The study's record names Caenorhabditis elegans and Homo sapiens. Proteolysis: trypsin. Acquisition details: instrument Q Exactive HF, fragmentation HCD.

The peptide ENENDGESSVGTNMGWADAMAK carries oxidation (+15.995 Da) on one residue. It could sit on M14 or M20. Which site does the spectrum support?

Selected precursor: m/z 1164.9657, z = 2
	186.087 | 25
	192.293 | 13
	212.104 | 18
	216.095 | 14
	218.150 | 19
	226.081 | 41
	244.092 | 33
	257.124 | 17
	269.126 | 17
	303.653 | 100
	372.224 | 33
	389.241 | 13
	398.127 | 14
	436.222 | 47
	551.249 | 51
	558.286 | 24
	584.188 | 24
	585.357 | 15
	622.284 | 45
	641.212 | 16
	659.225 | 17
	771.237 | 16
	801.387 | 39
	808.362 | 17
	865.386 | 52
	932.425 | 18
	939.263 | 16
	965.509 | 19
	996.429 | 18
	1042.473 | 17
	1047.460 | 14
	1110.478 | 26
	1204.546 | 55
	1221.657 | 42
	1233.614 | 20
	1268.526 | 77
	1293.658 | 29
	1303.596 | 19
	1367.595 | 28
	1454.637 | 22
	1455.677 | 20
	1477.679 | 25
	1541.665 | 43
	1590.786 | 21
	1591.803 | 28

Evidence: y4 at 436.222, y5 at 551.249 and y8 at 865.386. Fits M20. Does not fit M14. The modification is assigned to M20: ENENDGESSVGTNMGWADAM[+15.9949]AK.

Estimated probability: 99%
Interpreted peaks: 216.095 = a2, 218.150 = y2, 226.081 = b2-18, 244.092 = b2, 372.224 = y4-64, 436.222 = y4, 551.249 = y5, 558.286 = y6-64, 584.188 = b5-18, 622.284 = y6, 641.212 = b6-18, 659.225 = b6, 771.237 = b7-17, 801.387 = y8-64, 808.362 = y7, 865.386 = y8, 932.425 = y9-64, 996.429 = y9, 1110.478 = y10, 1204.546 = y12-64, 1268.526 = y12, 1367.595 = y13, 1454.637 = y14, 1477.679 = y15-64, 1541.665 = y15